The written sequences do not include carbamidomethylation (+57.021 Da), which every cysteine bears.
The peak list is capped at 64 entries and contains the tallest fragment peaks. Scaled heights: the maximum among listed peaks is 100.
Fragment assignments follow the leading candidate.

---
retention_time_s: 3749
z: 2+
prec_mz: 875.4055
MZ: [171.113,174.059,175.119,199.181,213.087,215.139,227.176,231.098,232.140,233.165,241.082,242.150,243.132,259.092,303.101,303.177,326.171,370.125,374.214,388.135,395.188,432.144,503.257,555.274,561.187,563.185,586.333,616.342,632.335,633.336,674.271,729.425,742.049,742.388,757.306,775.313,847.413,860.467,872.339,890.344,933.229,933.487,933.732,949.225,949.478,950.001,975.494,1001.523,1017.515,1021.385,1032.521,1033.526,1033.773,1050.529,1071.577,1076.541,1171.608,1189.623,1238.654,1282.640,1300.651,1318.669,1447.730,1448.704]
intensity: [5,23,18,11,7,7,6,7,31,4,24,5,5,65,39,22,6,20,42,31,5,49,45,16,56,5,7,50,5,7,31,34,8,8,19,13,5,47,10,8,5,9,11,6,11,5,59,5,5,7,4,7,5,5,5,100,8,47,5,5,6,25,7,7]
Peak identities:
  1076.541 y10
  259.092 int(EE)
  975.494 y9
  561.187 b4
  616.342 y6
  432.144 b3
  1189.623 y11
  860.467 y8
  503.257 y5
  374.214 y4
  303.101 b2
  729.425 y7
  388.135 int(EEE)
  674.271 b5
  232.140 y2
  1318.669 y12
  241.082 int(EE-H2O)
  174.059 b1
  303.177 y3
  370.125 int(EEE-H2O)
  757.306 b6-H2O
  175.119 y1
  775.313 b6
  199.181 int(LL-CO)
  872.339 b7-H2O
  890.344 b7
  1171.608 y11-H2O
  231.098 int(EE-CO)
  215.139 int(LT)
  1021.385 b8
  227.176 int(LL)
  1300.651 y12-H2O
  243.132 int(EL)
Likeliest peptide: [+42.0106]-MEEELTDMLLEAAGR (99%)
Molecular formula: C72H120N18O28S2
Precursor error: +0.2 ppm
Bonds covered: 14 of 14
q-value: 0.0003
Measured neutral mass: 1748.796 Da
Residues the ladder does not order: none

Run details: Organism of origin: Nicotiana benthamiana. Recorded for this sample: material: leaf; treatment: vehicle (DMSO). Peptides were produced with trypsin as the protease. Instrument used: Q Exactive. Fragmentation used: HCD.